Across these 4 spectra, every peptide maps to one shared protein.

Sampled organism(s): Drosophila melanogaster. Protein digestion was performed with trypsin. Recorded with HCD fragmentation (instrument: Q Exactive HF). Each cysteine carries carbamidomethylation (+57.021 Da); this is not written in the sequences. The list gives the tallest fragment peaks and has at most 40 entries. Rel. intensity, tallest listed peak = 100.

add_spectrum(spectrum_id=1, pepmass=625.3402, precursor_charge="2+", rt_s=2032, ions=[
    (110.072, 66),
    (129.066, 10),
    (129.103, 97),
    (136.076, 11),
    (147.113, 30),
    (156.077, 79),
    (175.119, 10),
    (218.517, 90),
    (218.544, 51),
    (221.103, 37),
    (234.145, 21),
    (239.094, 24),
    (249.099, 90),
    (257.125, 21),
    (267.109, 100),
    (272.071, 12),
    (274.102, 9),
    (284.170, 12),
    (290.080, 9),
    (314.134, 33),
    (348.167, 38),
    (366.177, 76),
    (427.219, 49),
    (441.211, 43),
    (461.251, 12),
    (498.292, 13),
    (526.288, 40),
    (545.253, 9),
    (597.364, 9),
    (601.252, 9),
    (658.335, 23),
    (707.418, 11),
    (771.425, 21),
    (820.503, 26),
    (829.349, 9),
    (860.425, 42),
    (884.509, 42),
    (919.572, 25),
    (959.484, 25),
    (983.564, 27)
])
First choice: EHVLLIM(+15.99)NHK (confidence 99%)
Ion assignments: 267.109 (b2+), 129.103 (y1-H2O+), 249.099 (b2-H2O+), 366.177 (b3+), 110.072 (immonium H), 884.509 (y7+), 348.167 (b3-H2O+), 147.113 (y1+), 983.564 (y8+), 820.503 (y7-CH4SO+), 919.572 (y8-CH4SO+), 658.335 (y5+), 771.425 (y6+), 284.170 (y2+), 461.251 (b4-H2O+), 707.418 (y6-CH4SO+), 545.253 (y4+)

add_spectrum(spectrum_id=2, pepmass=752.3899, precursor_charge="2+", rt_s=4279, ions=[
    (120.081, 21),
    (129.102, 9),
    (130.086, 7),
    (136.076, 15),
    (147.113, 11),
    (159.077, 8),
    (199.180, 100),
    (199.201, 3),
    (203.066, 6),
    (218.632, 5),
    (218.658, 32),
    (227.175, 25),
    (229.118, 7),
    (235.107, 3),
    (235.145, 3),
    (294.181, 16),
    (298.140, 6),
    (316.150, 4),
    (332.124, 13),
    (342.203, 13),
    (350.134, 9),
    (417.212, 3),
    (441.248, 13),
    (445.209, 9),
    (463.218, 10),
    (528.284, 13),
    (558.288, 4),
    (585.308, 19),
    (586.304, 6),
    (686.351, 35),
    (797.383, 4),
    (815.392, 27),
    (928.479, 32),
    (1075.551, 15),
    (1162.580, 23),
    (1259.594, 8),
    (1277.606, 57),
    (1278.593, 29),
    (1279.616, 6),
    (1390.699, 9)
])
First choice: IIDSFLETGSFFK (confidence 99%)
Ion assignments: 199.180 (a2+), 1277.606 (y11+), 686.351 (y6+), 928.479 (y8+), 815.392 (y7+), 227.175 (b2+), 1162.580 (y10+), 120.081 (immonium F), 585.308 (y5+), 294.181 (y2+), 1075.551 (y9+), 332.124 (internal DSF-H2O), 528.284 (y4+), 441.248 (y3+), 342.203 (b3+), 147.113 (y1+), 463.218 (internal IDSF), 129.102 (y1-H2O+), 350.134 (internal DSF), 1390.699 (y12+), 1259.594 (y11-H2O+), 159.077 (internal TG), 130.086 (y1-NH3+), 229.118 (internal ID), 298.140 (internal IDS-H2O), 203.066 (internal DS), 797.383 (y7-H2O+), 558.288 (b5-H2O+), 316.150 (internal IDS), 235.107 (internal SF)

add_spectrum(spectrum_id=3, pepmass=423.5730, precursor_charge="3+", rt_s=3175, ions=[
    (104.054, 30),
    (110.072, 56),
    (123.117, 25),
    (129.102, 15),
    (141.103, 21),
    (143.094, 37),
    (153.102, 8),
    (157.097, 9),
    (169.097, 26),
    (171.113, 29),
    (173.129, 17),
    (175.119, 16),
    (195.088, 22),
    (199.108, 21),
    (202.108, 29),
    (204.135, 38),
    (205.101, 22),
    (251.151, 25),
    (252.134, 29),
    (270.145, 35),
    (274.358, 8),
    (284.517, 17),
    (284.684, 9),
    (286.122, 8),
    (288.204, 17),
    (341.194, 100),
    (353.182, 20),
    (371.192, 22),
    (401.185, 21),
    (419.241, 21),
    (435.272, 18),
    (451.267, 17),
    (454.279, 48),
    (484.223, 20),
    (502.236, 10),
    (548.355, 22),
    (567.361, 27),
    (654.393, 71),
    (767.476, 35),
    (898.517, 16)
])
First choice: TPATMLSLLHGK (confidence 98%)
Ion assignments: 341.194 (y3+), 654.393 (y6+), 110.072 (immonium H), 454.279 (y4+), 204.135 (y2+), 270.145 (b3+), 767.476 (y7+), 104.054 (immonium M), 171.113 (a2+), 252.134 (b3-H2O+), 567.361 (y5+), 169.097 (internal PA), 251.151 (internal LH), 371.192 (b4+), 195.088 (internal HG), 141.103 (internal PA-CO), 199.108 (b2+), 401.185 (internal PATM), 353.182 (b4-H2O+), 484.223 (b5-H2O+), 451.267 (internal SLLH), 898.517 (y8+), 129.102 (y1-H2O+), 502.236 (b5+)

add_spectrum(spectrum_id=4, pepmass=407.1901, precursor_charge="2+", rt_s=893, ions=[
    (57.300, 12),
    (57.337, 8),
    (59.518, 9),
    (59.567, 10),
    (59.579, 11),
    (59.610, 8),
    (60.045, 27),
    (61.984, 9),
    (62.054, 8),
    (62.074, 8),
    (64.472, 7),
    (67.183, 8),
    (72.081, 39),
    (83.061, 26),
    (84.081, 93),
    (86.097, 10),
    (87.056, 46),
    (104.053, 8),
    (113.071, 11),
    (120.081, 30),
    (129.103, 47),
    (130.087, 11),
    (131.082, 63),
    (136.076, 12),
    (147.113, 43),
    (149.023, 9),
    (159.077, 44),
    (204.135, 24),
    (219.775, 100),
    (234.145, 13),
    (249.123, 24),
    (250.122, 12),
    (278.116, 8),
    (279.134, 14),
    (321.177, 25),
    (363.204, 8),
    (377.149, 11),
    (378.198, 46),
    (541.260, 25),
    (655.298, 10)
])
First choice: ASNYGSSK (confidence 99%)
Ion assignments: 84.081 (immonium K-NH3), 131.082 (a2+), 129.103 (y1-H2O+), 378.198 (y4+), 87.056 (immonium N), 159.077 (b2+), 147.113 (y1+), 60.045 (immonium S), 321.177 (y3+), 541.260 (y5+), 234.145 (y2+), 136.076 (immonium Y), 130.087 (y1-NH3+), 655.298 (y6+)

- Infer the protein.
  1-Acylglycerol-3-phosphate O-acyltransferase 3, isoform E (Agpat3, D5AEK7).

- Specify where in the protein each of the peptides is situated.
  EHVLLIMNHK (101-110), TPATMLSLLHGK (251-262), IIDSFLETGSFFK (299-311), ASNYGSSK (386-393).

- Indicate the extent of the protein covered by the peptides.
  Coverage 11% (43/397 residues).